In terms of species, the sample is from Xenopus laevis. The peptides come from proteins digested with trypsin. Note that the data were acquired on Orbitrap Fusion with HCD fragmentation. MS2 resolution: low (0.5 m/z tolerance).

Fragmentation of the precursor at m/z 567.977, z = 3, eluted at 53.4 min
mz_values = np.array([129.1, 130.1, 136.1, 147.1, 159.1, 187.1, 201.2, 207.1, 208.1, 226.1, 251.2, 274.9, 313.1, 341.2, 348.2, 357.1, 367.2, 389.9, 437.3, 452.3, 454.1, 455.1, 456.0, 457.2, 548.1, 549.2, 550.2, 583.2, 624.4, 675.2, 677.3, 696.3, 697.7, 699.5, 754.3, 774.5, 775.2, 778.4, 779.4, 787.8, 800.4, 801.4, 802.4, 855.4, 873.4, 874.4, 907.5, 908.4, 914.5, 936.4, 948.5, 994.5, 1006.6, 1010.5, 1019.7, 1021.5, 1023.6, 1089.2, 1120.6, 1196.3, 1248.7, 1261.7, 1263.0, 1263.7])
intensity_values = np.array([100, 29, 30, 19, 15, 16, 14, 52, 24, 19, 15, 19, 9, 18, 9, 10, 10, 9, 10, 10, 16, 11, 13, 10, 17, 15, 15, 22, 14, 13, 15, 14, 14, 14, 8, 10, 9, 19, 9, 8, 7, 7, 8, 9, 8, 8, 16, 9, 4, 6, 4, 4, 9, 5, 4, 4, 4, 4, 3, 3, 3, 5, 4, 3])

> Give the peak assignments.
y1 147.1, y3 274.9, y5 550.2, y7++ 389.9, y8 907.5, y9 1006.6, y11 1248.7, y14++ 787.8, b5 583.2, b6 696.3, y1-H2O 129.1, b2-NH3 226.1, b9-H2O 1021.5, b4 or y8++ 454.1, y7 or b14++ 778.4, y8 iso1 908.4

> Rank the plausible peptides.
{"KNPNELVEDLFKGAK": "secure"}